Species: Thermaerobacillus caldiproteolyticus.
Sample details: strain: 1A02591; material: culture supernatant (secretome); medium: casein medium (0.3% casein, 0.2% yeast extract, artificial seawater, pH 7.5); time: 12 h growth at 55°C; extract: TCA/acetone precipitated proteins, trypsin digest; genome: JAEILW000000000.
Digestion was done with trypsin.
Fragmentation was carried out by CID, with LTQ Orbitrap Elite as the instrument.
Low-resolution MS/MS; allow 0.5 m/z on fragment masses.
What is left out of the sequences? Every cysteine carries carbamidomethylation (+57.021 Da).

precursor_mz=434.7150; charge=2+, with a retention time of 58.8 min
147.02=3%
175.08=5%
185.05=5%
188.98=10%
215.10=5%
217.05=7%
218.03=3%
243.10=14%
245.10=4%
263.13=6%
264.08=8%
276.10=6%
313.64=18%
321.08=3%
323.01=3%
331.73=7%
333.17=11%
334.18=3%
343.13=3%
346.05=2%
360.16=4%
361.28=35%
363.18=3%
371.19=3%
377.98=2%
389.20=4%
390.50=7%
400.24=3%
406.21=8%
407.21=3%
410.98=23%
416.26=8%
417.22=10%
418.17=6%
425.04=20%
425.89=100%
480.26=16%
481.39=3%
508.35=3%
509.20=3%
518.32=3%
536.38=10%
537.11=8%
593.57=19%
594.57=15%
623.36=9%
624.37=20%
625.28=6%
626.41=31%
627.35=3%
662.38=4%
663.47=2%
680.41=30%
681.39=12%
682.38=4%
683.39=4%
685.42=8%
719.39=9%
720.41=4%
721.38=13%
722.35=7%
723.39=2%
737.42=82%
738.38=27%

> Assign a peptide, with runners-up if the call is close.
MGSLFGEK
Conf.: almost certain, 99%

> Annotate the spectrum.
147.02  y1+
188.98  b2+
333.17  y3+
371.19  b4-H2O+
389.20  b4+
425.89  precursor-H2O++
480.26  y4+
481.39  y4+ iso1
518.32  b5-H2O+
536.38  b5+
593.57  y5+ or b6+
662.38  y6-H2O+
680.41  y6+
681.39  y6+ iso1
719.39  y7-H2O+
737.42  y7+
738.38  y7+ iso1

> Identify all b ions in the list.
b2, b4 and b5.